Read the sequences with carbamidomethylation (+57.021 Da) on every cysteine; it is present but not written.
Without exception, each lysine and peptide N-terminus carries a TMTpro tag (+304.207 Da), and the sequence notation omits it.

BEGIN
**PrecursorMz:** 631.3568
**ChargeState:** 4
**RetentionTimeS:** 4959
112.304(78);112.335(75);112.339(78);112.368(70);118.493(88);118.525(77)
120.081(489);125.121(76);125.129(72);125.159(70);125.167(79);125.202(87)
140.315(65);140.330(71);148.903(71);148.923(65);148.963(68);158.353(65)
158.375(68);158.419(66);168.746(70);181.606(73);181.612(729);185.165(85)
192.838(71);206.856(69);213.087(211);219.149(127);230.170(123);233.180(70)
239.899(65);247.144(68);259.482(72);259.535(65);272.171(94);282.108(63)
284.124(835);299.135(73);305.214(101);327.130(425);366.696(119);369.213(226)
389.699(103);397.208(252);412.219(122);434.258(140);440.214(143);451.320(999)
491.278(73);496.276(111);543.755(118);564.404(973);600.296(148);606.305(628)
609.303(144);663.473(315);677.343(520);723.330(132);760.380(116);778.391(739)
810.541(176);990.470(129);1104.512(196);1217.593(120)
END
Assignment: EGDATPDNIPADIVFVLK - firm
Mods: only the fixed ones
Chemical formula: C102[13C]14H186N22[15N]4O35
Explained intensity: 65%
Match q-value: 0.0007
Protein match: DnaJ homolog subfamily B member 5 (DNAJB5, O75953)
Location: 230-247
Precursor neutral mass: 2521.398 Da
Order not shown by the fragments: P6-D7, P10-V14
Labelled peaks: 120.081 [imm F], 213.087 [int(PD)], 219.149 [int(VF-CO)], 247.144 [int(VF)], 284.124 [int(PAD)], 305.214 [whole tag], 327.130 [int(PDN)], 397.208 [int(IPAD)], 434.258 [b1], 440.214 [int(PDNI)], 451.320 [y1], 491.278 [b2], 496.276 [int(PADIV)], 564.404 [y2], 606.305 [b3], 663.473 [y3], 677.343 [b4], 760.380 [b5-H2O], 778.391 [b5], 810.541 [y4], 990.470 [b7], 1104.512 [b8], 1217.593 [b9]

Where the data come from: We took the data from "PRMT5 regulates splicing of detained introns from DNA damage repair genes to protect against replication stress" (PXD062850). The analysed material came from Homo sapiens. Recorded for this sample: material: Merkel cell carcinoma cells. Protein cleavage by trypsin. Mass spectrometer Orbitrap Eclipse, fragmentation HCD.